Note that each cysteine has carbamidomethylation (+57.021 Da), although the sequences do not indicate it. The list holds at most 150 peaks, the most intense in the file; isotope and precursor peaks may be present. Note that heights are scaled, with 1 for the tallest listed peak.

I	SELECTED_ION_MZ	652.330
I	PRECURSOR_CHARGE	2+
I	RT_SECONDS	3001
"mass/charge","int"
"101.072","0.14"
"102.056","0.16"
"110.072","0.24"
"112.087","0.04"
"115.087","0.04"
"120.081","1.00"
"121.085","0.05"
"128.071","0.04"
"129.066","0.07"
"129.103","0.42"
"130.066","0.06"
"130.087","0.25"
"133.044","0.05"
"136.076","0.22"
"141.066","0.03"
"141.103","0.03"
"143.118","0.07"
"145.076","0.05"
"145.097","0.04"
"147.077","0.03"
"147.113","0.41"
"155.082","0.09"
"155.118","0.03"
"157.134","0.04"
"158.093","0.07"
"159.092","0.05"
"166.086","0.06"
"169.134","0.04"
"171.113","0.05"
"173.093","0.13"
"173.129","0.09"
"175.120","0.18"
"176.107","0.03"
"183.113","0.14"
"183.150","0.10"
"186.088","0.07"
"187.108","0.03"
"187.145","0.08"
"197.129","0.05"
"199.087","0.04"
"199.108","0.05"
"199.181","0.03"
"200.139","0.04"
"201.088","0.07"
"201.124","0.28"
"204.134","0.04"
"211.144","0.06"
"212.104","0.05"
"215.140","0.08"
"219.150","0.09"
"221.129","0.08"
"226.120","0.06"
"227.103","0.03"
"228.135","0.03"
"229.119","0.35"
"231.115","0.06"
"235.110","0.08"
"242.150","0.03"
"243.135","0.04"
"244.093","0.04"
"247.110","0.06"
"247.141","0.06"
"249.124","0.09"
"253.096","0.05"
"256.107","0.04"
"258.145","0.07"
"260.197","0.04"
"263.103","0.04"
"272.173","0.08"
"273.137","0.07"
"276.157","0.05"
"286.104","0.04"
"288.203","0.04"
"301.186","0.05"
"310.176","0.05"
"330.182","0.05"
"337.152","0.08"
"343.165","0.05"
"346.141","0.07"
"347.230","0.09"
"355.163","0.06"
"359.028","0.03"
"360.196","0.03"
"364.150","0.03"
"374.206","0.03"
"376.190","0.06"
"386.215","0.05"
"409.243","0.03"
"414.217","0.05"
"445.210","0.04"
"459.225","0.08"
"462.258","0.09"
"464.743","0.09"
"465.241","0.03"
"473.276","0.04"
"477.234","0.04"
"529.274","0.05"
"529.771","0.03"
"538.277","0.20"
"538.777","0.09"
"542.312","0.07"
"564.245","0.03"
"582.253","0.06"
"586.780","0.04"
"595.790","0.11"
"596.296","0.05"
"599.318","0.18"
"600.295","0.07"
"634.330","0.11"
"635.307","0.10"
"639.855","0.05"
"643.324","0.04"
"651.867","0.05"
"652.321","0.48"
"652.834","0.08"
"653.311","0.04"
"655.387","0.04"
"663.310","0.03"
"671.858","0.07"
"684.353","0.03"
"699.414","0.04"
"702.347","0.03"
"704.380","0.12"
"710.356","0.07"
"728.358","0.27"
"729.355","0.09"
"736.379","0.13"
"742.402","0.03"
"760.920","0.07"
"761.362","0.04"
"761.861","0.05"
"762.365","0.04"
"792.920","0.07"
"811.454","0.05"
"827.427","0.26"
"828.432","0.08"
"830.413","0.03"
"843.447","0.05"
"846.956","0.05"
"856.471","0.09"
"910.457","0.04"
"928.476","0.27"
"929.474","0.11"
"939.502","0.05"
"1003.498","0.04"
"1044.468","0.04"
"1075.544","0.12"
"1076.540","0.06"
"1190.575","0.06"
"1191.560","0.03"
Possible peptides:
1. LDFTVEHDSLK, probability 99%
Mods: none
Share of listed intensity explained: 49%
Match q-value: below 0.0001
Observed mass: 1302.645 Da
Peak labels: 120.081 F immonium, 129.103 y1-H2O, 147.113 y1, 229.119 b2, 201.124 a2, 728.358 y6, 928.476 y8, 827.427 y7, 130.087 y1-NH3, 110.072 H immonium, 538.277 y9(2+), 599.318 y5, 102.056 E immonium, 1075.544 y9, 595.790 y10(2+), 929.474 y8+i, 249.124 int FT, 538.777 y9(2+)+i, 347.230 y3, 462.258 y4, 464.743 y8(2+), 221.129 int FT-CO, 828.432 y7+i, 235.110 int DF-CO, 459.225 b4-H2O, 346.141 int DFT-H2O, 710.356 y6-H2O, 1190.575 y10, 231.115 int FT-H2O, 376.190 b3, 1076.540 y9+i, 529.274 y9-H2O(2+), 253.096 int HD, 596.296 y10(2+)+i, 121.085 F immonium+i, 414.217 y7(2+), 477.234 b4, 586.780 y10-H2O(2+), 643.324 parent-H2O(2+), 260.197 y2, 263.103 int DF, 1044.468 b9, 910.457 y8-H2O, 364.150 int DFT, 529.771 y9-H2O(2+)+i, 465.241 y8(2+)+i
Further peaks fit a co-eluting peptide: NWM(+15.99)NSLGVNPR/2 at m/z 652.32, with 175.120 y1, 272.173 y2, 386.215 y3, 655.387 y6, 856.471 y8, 1003.498 y9

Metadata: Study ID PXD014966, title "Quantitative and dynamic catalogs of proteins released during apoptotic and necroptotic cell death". The analysed material came from Homo sapiens. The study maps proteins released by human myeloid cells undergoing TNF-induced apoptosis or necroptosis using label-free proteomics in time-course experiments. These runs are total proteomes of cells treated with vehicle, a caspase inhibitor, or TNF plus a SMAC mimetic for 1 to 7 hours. Sample conditions: time: 1 h; method: label-free. The protease here was trypsin. Precursors were fragmented using HCD.